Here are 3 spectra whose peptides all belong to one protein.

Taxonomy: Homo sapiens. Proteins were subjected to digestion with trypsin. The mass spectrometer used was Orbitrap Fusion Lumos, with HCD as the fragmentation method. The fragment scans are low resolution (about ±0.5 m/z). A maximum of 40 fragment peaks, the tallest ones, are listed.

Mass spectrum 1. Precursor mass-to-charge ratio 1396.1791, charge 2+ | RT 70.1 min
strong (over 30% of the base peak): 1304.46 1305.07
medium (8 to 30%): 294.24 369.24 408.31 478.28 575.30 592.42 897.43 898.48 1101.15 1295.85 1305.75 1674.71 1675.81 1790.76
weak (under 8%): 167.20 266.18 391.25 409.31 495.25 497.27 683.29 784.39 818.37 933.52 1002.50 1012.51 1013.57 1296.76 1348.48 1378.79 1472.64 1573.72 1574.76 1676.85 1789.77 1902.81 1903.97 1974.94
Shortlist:
1) PSPPVNPEAIDTTC(+57.02)NSVDLTWQPPR	confident
Peak identities:
m/z 167.20: b2-H2O
m/z 369.24: y3
m/z 478.28: b5
m/z 497.27: y4
m/z 575.30: b6-NH3
m/z 592.42: b6
m/z 683.29: y5
m/z 784.39: y6
m/z 818.37: b8
m/z 897.43: y7
m/z 1002.50: b10
m/z 1012.51: y8
m/z 1013.57: y8 isotope
m/z 1304.46: y23++
m/z 1472.64: y12
m/z 1573.72: y13
m/z 1574.76: y13 isotope
m/z 1674.71: y14
m/z 1789.77: y15
m/z 1902.81: y16
m/z 1903.97: y16 isotope

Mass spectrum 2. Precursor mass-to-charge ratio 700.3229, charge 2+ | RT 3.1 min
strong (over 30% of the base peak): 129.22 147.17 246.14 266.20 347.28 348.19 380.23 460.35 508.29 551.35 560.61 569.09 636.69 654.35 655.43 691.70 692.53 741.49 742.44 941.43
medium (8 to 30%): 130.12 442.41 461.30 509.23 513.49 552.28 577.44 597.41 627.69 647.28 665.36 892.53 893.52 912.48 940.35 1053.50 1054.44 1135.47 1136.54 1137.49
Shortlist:
1) AGHNQC(+47.98)SGHLTVK	fairly confident
Peak identities:
m/z 129.22: b2
m/z 147.17: y1
m/z 246.14: y2
m/z 266.20: b3
m/z 347.28: y3
m/z 380.23: b4
m/z 442.41: y4-H2O
m/z 460.35: y4
m/z 461.30: y4 isotope
m/z 508.29: b5
m/z 597.41: y5
m/z 636.69: y11++
m/z 654.35: y6
m/z 691.70: prec-H2O++
m/z 741.49: y7
m/z 742.44: y7 isotope
m/z 892.53: y8
m/z 940.35: b9
m/z 1053.50: b10
m/z 1054.44: b10 isotope

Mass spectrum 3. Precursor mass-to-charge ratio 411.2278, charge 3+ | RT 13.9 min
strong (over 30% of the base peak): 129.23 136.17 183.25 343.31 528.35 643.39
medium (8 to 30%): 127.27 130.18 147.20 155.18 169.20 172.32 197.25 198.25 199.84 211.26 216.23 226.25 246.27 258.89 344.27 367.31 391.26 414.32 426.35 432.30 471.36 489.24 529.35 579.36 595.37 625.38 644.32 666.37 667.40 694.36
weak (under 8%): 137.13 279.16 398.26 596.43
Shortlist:
1) SKPIYDGGAPVK	confident
Peak identities:
m/z 129.23: y1-H2O
m/z 136.17: Y immonium
m/z 147.20: y1
m/z 172.32: y3++
m/z 216.23: b2
m/z 246.27: y2
m/z 343.31: y3
m/z 398.26: a4
m/z 414.32: y4
m/z 426.35: b4
m/z 471.36: y5
m/z 528.35: y6
m/z 529.35: y6 isotope
m/z 643.39: y7
m/z 644.32: y7 isotope

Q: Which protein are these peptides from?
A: Titin (TTN, Q8WZ42).